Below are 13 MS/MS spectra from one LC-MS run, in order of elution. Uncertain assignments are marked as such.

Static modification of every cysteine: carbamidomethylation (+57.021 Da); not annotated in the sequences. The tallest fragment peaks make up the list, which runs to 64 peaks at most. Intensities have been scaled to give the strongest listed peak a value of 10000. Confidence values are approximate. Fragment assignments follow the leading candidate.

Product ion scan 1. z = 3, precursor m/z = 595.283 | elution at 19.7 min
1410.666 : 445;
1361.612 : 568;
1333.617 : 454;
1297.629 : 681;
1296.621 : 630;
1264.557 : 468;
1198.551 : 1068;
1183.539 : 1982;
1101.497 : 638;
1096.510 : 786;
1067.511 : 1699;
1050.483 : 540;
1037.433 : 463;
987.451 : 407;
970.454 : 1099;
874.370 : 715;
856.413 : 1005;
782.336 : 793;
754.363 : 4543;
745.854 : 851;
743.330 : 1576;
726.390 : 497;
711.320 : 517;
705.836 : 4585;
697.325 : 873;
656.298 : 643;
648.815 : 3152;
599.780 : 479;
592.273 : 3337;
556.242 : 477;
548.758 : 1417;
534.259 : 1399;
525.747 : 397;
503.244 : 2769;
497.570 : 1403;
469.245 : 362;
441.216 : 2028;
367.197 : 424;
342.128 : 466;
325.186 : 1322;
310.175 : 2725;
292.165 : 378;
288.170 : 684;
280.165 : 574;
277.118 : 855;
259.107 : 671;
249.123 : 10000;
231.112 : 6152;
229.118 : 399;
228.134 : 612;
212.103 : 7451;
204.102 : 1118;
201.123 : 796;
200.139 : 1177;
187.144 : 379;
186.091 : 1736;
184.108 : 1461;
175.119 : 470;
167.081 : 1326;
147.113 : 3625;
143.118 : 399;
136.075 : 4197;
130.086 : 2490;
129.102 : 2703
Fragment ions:
147.113: y1
310.175: y2
441.216: y3
556.242: y4
1096.510: y9
548.758: y9^2+
1183.539: y10
592.273: y10^2+
1296.621: y11
648.815: y11^2+
1410.666: y12
705.836: y12^2+
754.363: y13^2+
503.244: y13^3+
277.118: b2
129.102: y1-H2O
130.086: y1-NH3
292.165: y2-H2O
697.325: y12-NH3^2+
745.854: y13-NH3^2+
259.107: b2-H2O
249.123: a2
184.108: internal-PN-CO
200.139: internal-NL-CO
201.123: internal-LS
212.103: internal-PN
228.134: internal-NL
325.186: internal-PNL
136.075: imm. Y
1297.629: y11 isotope
Likeliest peptide: EFPNLSGAR(+14.02)P(+15.99)EDMYK
Posterior probability: 85%
Runners-up: none of these [15%]

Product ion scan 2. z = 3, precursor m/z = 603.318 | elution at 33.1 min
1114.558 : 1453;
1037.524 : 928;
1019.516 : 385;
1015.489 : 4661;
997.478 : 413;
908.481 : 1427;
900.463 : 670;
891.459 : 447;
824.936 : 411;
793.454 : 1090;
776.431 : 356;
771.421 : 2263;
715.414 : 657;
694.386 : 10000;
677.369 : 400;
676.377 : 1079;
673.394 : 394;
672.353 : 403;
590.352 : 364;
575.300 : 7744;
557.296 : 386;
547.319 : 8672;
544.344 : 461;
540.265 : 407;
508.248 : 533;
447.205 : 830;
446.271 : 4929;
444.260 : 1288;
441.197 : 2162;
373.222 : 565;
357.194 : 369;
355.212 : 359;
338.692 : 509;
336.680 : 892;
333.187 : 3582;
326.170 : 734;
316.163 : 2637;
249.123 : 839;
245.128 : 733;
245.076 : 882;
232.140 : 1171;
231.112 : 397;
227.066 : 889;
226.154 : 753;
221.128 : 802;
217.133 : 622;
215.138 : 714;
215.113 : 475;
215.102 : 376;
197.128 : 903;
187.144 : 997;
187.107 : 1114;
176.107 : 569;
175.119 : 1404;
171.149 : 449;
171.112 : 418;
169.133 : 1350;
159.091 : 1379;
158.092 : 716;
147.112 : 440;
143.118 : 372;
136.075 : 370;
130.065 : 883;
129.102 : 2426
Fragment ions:
175.119: y1
232.140: y2
333.187: y3
446.271: y4
547.319: y5
694.386: y6
793.454: y7
908.481: y8
1037.524: y9
226.154: b2
373.222: b3
444.260: b4
575.300: b5
672.353: b6
336.680: b6^2+
771.421: b7
900.463: b8
1015.489: b9
508.248: b9^2+
1114.558: b10
158.092: y1-NH3
215.113: y2-NH3
316.163: y3-NH3
676.377: y6-H2O
338.692: y6-H2O^2+
776.431: y7-NH3
891.459: y8-NH3
1019.516: y9-H2O
355.212: b3-H2O
997.478: b9-H2O
169.133: internal-PV-CO
187.107: internal-DV-CO
187.144: internal-TI-CO
197.128: internal-PV
215.102: internal-DV
215.138: internal-TI
217.133: internal-PF-CO
221.128: internal-FT-CO
227.066: internal-ED-H2O
231.112: internal-FT-H2O
245.076: internal-ED
245.128: internal-PF
249.123: internal-FT
326.170: internal-PVE
441.197: internal-PVED
447.205: internal-PFAM
540.265: internal-PVEDV
Likeliest peptide: KPFAMPVEDVFTITGR
Posterior probability: 99%
Runners-up: none found

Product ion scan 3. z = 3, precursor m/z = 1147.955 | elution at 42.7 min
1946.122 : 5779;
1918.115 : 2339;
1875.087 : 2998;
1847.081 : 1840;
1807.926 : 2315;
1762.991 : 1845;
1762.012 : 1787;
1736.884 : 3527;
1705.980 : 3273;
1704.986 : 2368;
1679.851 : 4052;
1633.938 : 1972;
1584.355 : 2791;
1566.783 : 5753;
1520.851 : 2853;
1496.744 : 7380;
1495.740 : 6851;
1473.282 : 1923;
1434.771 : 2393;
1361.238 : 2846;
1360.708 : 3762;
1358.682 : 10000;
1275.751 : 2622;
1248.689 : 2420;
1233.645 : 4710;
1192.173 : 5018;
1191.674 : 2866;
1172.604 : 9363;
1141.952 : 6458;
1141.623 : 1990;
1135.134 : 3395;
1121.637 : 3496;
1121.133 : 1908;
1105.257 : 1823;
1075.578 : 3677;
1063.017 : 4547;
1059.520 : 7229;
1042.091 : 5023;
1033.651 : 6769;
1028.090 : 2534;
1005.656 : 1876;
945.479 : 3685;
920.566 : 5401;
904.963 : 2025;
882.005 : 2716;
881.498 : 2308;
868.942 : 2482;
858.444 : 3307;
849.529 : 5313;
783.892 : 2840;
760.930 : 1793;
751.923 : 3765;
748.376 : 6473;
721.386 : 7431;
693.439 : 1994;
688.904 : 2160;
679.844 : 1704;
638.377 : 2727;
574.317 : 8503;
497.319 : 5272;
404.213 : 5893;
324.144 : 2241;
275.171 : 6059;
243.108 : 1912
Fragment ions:
275.171: y3
404.213: y4
574.317: y6
721.386: y7
858.444: y8
945.479: y9
1059.520: y10
1172.604: y11
1358.682: y12
679.844: y12^2+
1495.740: y13
748.376: y13^2+
1566.783: y14
783.892: y14^2+
1679.851: y15
1736.884: y16
868.942: y16^2+
1807.926: y17
497.319: b4
693.439: b6
849.529: b8
920.566: b9
1033.651: b10
1275.751: b12
638.377: b12^2+
688.904: b13^2+
1520.851: b15
760.930: b15^2+
1633.938: b16
1704.986: b17
881.498: b18^2+
1875.087: b19
1946.122: b20
1042.091: b21^2+
1135.134: b22^2+
1191.674: b23^2+
1248.689: b24^2+
751.923: b15-H2O^2+
1005.656: a10
1847.081: a19
1918.115: a20
1141.623: prec-H2O^3+
1141.952: prec-NH3^3+
243.108: internal-NQ
324.144: internal-HW
882.005: b18^2+ isotope
1192.173: b23^2+ isotope
1496.744: y13 isotope
1705.980: b17 isotope
Likeliest peptide: LLNRPVGVAINQTSGLAGIAHWINSHFGLEGAK at M+1
Posterior probability: 99%
Runners-up: none found

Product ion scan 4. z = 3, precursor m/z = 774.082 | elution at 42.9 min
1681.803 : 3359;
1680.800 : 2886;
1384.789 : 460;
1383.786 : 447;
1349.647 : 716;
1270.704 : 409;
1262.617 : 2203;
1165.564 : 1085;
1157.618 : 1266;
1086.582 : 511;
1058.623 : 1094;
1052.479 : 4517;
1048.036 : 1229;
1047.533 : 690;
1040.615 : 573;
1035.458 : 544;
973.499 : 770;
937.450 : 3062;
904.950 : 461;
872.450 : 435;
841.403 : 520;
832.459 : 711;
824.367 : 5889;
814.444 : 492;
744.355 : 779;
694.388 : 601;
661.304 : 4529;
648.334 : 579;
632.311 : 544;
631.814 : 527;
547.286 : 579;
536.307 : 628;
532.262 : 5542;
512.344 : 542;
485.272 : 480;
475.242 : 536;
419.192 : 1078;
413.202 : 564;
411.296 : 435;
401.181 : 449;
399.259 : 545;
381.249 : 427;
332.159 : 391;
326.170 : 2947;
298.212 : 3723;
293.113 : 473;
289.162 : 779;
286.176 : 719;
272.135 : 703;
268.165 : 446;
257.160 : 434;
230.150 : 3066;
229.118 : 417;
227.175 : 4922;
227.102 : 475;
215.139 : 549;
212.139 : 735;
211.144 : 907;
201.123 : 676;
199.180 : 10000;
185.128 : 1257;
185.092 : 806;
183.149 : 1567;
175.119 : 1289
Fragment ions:
175.119: y1
289.162: y2
475.242: y3
532.262: y4
661.304: y5
824.367: y6
937.450: y7
1052.479: y8
1165.564: y9
1262.617: y10
631.814: y10^2+
1349.647: y11
1680.800: y14
904.950: y15^2+
1047.533: y18^2+
227.175: b2
298.212: b3
411.296: b4
512.344: b5
1058.623: b10
1383.786: b13
272.135: y2-NH3
1035.458: y8-NH3
1040.615: b10-H2O
199.180: a2
183.149: internal-PL-CO
185.092: internal-PS
185.128: internal-IA
201.123: internal-LD-CO
211.144: internal-PL
212.139: internal-TK-H2O
215.139: internal-LT
229.118: internal-LD
230.150: internal-TK
268.165: internal-ALT-H2O
286.176: internal-ALT
293.113: internal-YE
326.170: internal-PLD
332.159: internal-PSF
399.259: internal-IALT
413.202: internal-SPLD
419.192: internal-PSFS
632.311: y10^2+ isotope
1048.036: y18^2+ isotope
1384.789: b13 isotope
1681.803: y14 isotope
Likeliest peptide: LIALTKPSFSPLDLYEGWNR
Posterior probability: 75%
Runners-up: none of these [25%]

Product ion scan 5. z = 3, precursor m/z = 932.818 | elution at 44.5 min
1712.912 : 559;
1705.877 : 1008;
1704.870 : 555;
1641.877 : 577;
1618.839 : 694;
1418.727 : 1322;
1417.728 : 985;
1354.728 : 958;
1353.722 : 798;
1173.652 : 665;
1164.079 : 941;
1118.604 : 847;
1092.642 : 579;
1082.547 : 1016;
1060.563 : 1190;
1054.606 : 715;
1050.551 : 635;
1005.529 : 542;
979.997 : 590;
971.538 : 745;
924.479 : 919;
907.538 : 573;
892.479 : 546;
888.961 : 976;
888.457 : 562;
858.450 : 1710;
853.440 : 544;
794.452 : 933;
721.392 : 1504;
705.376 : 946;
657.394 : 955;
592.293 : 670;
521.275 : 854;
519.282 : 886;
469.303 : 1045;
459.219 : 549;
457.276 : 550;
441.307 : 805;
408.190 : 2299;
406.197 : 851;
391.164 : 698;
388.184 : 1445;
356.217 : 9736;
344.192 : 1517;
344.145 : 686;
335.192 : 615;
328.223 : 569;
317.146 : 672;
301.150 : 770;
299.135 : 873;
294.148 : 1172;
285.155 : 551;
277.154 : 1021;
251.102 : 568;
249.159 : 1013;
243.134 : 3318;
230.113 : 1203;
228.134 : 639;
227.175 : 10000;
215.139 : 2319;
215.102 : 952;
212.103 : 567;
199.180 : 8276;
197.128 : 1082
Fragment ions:
294.148: y2
408.190: y3
521.275: y4
721.392: y6
858.450: y7
971.538: y8
1118.604: y9
1418.727: y12
1618.839: y14
1705.877: y15
853.440: y15^2+
888.961: y16^2+
924.479: y17^2+
1082.547: y20^2+
1164.079: y21^2+
227.175: b2
356.217: b3
469.303: b4
344.192: y3-CH4SO
391.164: y3-NH3
457.276: y4-CH4SO
657.394: y6-CH4SO
794.452: y7-CH4SO
907.538: y8-CH4SO
1054.606: y9-CH4SO
1712.912: y16-CH4SO
892.479: y17-CH4SO^2+
979.997: y18-NH3^2+
199.180: a2
328.223: a3
441.307: a4
212.103: internal-TQ-H2O
215.139: internal-LE-CO
228.134: internal-IN
230.113: internal-TQ
243.134: internal-LE
249.159: internal-IY-CO
251.102: internal-YS
277.154: internal-IY
299.135: internal-STQ-H2O
301.150: internal-TQA
317.146: internal-STQ
388.184: internal-STQA
406.197: internal-EIY
519.282: internal-LEIY
Likeliest peptide: LLEIYSTQAASSIN(+0.98)NAFLHSLINM(+15.99)K at M+1
Posterior probability: 45%
Runners-up: LLEIYSTQAASSINN(+0.98)AFLHSLINM(+15.99)K at M+1 [40%]; none of these [15%]

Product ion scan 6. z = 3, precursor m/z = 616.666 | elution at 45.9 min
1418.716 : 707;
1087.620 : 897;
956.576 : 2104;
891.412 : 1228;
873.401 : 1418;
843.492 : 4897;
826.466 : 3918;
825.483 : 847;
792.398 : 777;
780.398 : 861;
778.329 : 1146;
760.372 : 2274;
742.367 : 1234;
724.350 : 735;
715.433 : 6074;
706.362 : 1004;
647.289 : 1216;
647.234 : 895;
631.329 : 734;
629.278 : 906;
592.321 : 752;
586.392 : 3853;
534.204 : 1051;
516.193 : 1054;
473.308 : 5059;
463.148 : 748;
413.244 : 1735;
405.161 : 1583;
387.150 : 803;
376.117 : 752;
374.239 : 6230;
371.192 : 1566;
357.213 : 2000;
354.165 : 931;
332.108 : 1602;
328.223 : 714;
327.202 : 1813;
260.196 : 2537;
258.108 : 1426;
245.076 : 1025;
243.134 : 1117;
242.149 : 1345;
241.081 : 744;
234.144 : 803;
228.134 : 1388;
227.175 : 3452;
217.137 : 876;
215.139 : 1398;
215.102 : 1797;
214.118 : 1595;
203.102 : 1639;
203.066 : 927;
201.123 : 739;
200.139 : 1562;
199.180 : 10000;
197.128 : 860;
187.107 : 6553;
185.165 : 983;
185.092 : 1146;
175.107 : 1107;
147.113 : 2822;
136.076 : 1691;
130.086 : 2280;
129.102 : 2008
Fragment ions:
147.113: y1
260.196: y2
374.239: y3
473.308: y4
586.392: y5
715.433: y6
843.492: y7
956.576: y8
1087.620: y9
1418.716: y12
227.175: b2
328.223: b3
631.329: b6
760.372: b7
891.412: b8
129.102: y1-H2O
130.086: y1-NH3
357.213: y3-NH3
825.483: y7-H2O
826.466: y7-NH3
413.244: y7-H2O^2+
742.367: b7-H2O
873.401: b8-H2O
199.180: a2
175.107: internal-TT-CO
185.092: internal-TT-H2O
197.128: internal-IT-H2O
200.139: internal-NL-CO
203.066: internal-SD
203.102: internal-TT
214.118: internal-VN
215.139: internal-IT
228.134: internal-NL
242.149: internal-LQ
243.134: internal-EL
245.076: internal-DE
258.108: internal-QE
327.202: internal-LVN
332.108: internal-SDE
371.192: internal-LQE
376.117: internal-DEM
405.161: internal-TTSD
463.148: internal-SDEM
Likeliest peptide: IITTSDEMLQELVNLK at M+1
Posterior probability: 90%
Runners-up: IITTSDEMLQELVNIK at M+1 [10%]

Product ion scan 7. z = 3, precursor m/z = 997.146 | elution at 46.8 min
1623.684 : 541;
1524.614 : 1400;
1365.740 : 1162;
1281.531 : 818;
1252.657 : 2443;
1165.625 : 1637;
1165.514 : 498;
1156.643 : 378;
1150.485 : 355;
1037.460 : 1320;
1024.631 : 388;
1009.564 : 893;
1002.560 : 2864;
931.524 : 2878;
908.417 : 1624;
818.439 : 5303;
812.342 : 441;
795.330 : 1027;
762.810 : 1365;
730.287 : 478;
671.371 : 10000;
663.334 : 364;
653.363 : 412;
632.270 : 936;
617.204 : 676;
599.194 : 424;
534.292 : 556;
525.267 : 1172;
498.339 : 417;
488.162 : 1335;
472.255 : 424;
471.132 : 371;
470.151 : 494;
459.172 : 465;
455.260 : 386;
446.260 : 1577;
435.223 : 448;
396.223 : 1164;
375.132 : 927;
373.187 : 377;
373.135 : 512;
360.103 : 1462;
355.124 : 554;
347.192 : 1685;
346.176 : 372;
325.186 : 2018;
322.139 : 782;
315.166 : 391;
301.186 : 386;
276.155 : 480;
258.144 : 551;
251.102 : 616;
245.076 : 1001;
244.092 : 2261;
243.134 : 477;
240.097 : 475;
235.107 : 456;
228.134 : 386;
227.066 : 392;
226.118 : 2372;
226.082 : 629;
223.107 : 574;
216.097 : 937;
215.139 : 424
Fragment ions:
276.155: y2
347.192: y3
446.260: y4
671.371: y6
818.439: y7
931.524: y8
1002.560: y9
1165.625: y10
1252.657: y11
1365.740: y12
244.092: b2
375.132: b3
632.270: b5
795.330: b6
908.417: b7
1037.460: b8
1165.514: b9
1524.614: b12
762.810: b12^2+
1623.684: b13
812.342: b13^2+
258.144: y2-H2O
653.363: y6-H2O
226.082: b2-H2O
227.066: b2-NH3
216.097: a2
215.139: internal-LE-CO
223.107: internal-SY-CO
226.118: internal-PQ
228.134: internal-QV
235.107: internal-YA
243.134: internal-LE
245.076: internal-DE
251.102: internal-SY
322.139: internal-SYA
325.186: internal-PQV
355.124: internal-EQD-H2O
360.103: internal-DED
373.135: internal-EQD
373.187: internal-FPQ
396.223: internal-PQVA
435.223: internal-LSYA
459.172: internal-DEDV
472.255: internal-FPQV
488.162: internal-QDED
525.267: internal-PQVAE
534.292: internal-KEYL
Likeliest peptide: NEMKEYLEQDEDVLSYALFPQVAEK at M+1
Posterior probability: 99%
Runners-up: none found

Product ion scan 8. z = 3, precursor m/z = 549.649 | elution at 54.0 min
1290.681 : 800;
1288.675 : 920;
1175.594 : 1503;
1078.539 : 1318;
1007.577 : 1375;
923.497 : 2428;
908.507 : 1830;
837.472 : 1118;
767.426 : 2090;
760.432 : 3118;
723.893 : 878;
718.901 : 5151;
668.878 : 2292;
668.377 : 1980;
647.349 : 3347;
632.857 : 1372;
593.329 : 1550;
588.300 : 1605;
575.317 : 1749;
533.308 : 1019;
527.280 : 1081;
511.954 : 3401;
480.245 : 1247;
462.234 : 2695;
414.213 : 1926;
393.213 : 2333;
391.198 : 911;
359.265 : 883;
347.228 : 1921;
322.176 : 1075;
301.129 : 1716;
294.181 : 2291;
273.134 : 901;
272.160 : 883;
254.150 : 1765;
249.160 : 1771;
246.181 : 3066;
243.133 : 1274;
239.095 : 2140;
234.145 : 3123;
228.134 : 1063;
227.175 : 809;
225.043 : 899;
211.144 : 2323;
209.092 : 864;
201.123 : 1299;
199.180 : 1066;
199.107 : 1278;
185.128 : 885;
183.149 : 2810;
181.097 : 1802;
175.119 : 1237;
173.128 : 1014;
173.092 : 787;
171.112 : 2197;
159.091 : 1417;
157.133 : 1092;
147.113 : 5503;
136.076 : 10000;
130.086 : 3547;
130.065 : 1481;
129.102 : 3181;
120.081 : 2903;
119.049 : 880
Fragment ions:
147.113: y1
246.181: y2
359.265: y3
837.472: y7
908.507: y8
1007.577: y9
632.857: y12^2+
668.377: y13^2+
718.901: y14^2+
767.426: y15^2+
511.954: y15^3+
211.144: b2
1288.675: b13
129.102: y1-H2O
130.086: y1-NH3
294.181: b3-H2O
183.149: a2
527.280: internal-PTASAV
668.878: y13^2+ isotope
Likeliest peptide: LPTASAVVADVIEIVK with a sodium ion in place of a proton (+21.982 Da); the site is not settled
Posterior probability: 90%
Runners-up: none found

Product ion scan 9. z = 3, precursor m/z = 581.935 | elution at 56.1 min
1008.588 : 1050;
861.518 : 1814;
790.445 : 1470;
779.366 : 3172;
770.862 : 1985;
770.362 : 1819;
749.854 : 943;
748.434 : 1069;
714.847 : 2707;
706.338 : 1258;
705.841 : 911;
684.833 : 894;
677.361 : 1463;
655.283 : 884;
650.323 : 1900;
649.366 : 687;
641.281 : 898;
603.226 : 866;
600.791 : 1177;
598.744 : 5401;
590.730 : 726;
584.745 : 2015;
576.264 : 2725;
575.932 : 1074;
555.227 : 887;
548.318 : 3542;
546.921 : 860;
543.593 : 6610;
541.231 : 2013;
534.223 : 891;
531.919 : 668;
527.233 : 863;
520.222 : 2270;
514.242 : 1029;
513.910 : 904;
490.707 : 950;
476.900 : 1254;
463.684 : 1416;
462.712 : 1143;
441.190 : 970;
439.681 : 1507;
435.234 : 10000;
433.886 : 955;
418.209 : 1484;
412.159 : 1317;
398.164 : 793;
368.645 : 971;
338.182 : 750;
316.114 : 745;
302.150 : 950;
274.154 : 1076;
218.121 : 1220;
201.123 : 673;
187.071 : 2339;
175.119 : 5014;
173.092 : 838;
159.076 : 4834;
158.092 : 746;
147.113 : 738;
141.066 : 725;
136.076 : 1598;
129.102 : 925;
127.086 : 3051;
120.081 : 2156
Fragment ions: none made
Likeliest peptide: no confident match

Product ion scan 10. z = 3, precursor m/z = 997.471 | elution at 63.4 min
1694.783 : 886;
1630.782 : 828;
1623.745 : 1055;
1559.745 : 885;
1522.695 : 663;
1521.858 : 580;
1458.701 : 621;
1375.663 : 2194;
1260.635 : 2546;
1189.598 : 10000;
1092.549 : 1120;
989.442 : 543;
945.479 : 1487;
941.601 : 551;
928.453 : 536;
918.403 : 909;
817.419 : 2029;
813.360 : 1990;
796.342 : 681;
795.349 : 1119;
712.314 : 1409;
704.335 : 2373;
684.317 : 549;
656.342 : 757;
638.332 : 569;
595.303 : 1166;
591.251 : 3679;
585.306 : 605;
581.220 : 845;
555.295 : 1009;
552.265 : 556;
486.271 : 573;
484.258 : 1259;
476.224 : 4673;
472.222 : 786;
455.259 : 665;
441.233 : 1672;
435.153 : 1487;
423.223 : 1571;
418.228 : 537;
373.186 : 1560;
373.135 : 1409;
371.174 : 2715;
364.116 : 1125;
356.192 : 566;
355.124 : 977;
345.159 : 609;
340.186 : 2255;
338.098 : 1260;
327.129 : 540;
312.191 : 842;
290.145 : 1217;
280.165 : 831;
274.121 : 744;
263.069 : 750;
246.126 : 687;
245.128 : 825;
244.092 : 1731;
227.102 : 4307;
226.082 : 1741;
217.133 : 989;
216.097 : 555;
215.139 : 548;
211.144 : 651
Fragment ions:
290.145: y2
476.224: y3
591.251: y4
704.335: y5
817.419: y6
945.479: y7
1092.549: y8
1189.598: y9
595.303: y9^2+
1260.635: y10
1375.663: y11
1522.695: y12
1623.745: y13
1694.783: y14
244.092: b2
373.135: b3
928.453: y7-NH3
1458.701: y12-CH4SO
1559.745: y13-CH4SO
1630.782: y14-CH4SO
226.082: b2-H2O
355.124: b3-H2O
216.097: a2
211.144: internal-IP
217.133: internal-PF-CO
227.102: internal-EP
245.128: internal-PF
246.126: internal-LC-CO
263.069: internal-M(+15.99)D
274.121: internal-LC
345.159: internal-CIA
364.116: internal-TM(+15.99)D
371.174: internal-PLC
373.186: internal-PFQ
435.153: internal-ATM(+15.99)D
484.258: internal-IPLC
486.271: internal-PFQL
555.295: internal-PLCIA
656.342: internal-PLCIAT
Likeliest peptide: ENEPDIIPLCIATM(+15.99)DAPFQLLDWDR at M+2
Posterior probability: 98%
Runners-up: none found

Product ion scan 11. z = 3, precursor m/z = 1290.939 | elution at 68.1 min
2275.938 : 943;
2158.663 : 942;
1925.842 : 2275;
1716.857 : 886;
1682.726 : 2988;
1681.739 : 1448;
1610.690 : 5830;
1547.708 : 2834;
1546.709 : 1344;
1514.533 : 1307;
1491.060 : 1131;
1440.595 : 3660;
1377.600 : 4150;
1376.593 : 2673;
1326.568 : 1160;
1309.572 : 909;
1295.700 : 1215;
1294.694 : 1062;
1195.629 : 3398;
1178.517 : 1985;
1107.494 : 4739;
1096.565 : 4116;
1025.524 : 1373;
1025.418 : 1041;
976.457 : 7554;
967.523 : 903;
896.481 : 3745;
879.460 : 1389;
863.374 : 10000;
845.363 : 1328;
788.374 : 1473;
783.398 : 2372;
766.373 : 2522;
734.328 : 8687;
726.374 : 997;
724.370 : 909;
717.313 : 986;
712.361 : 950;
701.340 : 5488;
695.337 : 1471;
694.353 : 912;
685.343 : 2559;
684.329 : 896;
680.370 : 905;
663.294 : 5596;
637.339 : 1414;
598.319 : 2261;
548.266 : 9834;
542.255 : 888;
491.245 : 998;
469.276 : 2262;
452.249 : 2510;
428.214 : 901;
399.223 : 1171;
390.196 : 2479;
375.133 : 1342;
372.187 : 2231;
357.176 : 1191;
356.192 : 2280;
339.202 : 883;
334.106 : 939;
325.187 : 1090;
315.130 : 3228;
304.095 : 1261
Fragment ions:
390.196: y3
491.245: y4
548.266: y5
663.294: y6
734.328: y7
863.374: y8
976.457: y9
1107.494: y10
1440.595: y13
1610.690: y15
1681.739: y16
356.192: b4
469.276: b5
712.361: b7
783.398: b8
896.481: b9
967.523: b10
1096.565: b11
1195.629: b12
1294.694: b13
372.187: y3-H2O
845.363: y8-H2O
1376.593: y13-CH4SO
1546.709: y15-CH4SO
452.249: b5-NH3
694.353: b7-H2O
695.337: b7-NH3
766.373: b8-NH3
879.460: b9-NH3
304.095: internal-GMD
315.130: internal-NEA
334.106: internal-DM(+15.99)A
357.176: internal-INE
375.133: internal-GMDA
399.223: internal-AEVV
428.214: internal-INEA
1295.700: b13 isotope
1377.600: y13-CH4SO isotope
1547.708: y15-CH4SO isotope
Likeliest peptide: AVANINEALAEVVIGMDAYDQAGIDM(+15.99)AMIEADGTENK at M+2
Posterior probability: 98%
Runners-up: none found

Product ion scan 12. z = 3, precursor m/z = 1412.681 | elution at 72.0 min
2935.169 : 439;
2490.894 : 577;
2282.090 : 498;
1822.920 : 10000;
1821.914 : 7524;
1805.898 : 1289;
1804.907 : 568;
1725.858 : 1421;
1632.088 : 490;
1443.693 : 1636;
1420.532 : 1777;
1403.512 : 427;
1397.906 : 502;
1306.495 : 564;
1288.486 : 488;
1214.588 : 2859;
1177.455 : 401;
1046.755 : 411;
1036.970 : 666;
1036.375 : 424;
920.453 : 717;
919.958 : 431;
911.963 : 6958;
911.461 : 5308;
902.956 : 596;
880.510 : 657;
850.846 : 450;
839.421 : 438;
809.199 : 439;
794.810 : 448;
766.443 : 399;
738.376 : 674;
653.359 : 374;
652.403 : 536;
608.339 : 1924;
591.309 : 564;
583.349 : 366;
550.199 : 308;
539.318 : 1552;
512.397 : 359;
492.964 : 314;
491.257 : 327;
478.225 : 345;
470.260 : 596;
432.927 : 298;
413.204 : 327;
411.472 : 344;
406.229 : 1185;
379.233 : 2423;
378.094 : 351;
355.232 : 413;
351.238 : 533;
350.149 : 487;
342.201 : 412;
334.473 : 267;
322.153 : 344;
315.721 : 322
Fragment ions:
406.229: y4
591.309: y6
738.376: y7
839.421: y8
1214.588: y11
1443.693: y13
1821.914: y17
911.461: y17^2+
350.149: b2
1177.455: b9
1306.495: b10
1420.532: b11
1804.907: y17-NH3
902.956: y17-NH3^2+
1288.486: b10-H2O
1403.512: b11-NH3
322.153: a2
342.201: internal-IVE
355.232: internal-LIQ
378.094: internal-DM(+15.99)D
379.233: internal-LPPA
470.260: internal-QIVE
539.318: internal-PSLIQ
550.199: internal-WTDM(+15.99)
608.339: internal-PPAITQ
652.403: internal-PSLIQI
911.963: y17^2+ isotope
1805.898: y17-NH3 isotope
1822.920: y17 isotope
Likeliest peptide: YWTDM(+15.99)DFTTENPSLIQIVELPPAITQPMFTFANTGTK at M+2
Posterior probability: 45%
Runners-up: YWTDM(+15.99)DFTTENPSLIQ(+0.98)IVELPPAITQPMFTFANTGTK at M+1 [40%]; YWTDM(+15.99)DFTTEN(+0.98)PSLIQIVELPPAITQPMFTFANTGTK at M+1 [5%]

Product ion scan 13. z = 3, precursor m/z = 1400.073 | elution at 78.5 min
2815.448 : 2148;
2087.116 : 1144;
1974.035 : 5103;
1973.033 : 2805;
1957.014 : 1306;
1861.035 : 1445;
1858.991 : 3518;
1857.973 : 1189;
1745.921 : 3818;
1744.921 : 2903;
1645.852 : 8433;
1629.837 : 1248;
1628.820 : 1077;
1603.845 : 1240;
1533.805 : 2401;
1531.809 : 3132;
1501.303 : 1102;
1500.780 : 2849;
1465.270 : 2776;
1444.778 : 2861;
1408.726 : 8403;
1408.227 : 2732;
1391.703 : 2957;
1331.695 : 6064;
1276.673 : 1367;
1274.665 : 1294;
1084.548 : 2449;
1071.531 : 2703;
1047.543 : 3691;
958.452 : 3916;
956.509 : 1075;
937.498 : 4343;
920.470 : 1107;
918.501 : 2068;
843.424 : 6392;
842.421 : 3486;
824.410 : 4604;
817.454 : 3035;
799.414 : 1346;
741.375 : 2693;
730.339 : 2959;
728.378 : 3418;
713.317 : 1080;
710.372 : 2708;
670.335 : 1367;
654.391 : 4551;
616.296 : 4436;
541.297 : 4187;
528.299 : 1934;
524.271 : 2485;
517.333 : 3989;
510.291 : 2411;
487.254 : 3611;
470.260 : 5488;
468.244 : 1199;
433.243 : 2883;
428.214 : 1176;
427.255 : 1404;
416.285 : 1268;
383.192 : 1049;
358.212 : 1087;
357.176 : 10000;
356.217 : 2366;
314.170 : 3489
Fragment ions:
416.285: y4
517.333: y5
654.391: y6
817.454: y7
918.501: y8
1047.543: y9
524.271: y9^2+
1274.665: y11
1331.695: y12
1444.778: y13
1531.809: y14
1645.852: y15
1744.921: y16
1973.033: y18
1408.726: y25^2+
1465.270: y26^2+
1500.780: y27^2+
357.176: b3
470.260: b4
541.297: b5
670.335: b6
741.375: b7
842.421: b8
1084.548: b10
1628.820: y15-NH3
824.410: b8-H2O
937.498: b9-H2O
314.170: internal-ELA
356.217: internal-IEL
358.212: internal-PIF
427.255: internal-IELA
487.254: internal-PIFE
616.296: internal-PIFEE
843.424: b8 isotope
1629.837: y15-NH3 isotope
1745.921: y16 isotope
1974.035: y18 isotope
Likeliest peptide: NIELAEATLELAIPIFEEN(+0.98)IDLVNSLGNIETYHTGLVK at M+1
Posterior probability: 55%
Runners-up: NIELAEATLELAIPIFEENIDLVNSLGNIETYHTGLVK at M+2 [30%]

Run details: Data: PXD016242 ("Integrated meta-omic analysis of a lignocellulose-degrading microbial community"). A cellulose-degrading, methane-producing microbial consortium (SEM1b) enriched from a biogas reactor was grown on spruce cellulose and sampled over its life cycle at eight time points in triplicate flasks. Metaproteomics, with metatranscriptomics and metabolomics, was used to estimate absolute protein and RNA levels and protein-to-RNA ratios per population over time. Cells separated from substrate by centrifugation, bead-beating lysis, SDS-PAGE with each lane cut into 16 slices, in-gel trypsin digestion, C18 desalting; nanoLC-MS/MS on Q Exactive, 90 min gradient, data-dependent top-10, label-free quantification. Digestion enzyme: trypsin. Instrument: Q Exactive, HCD.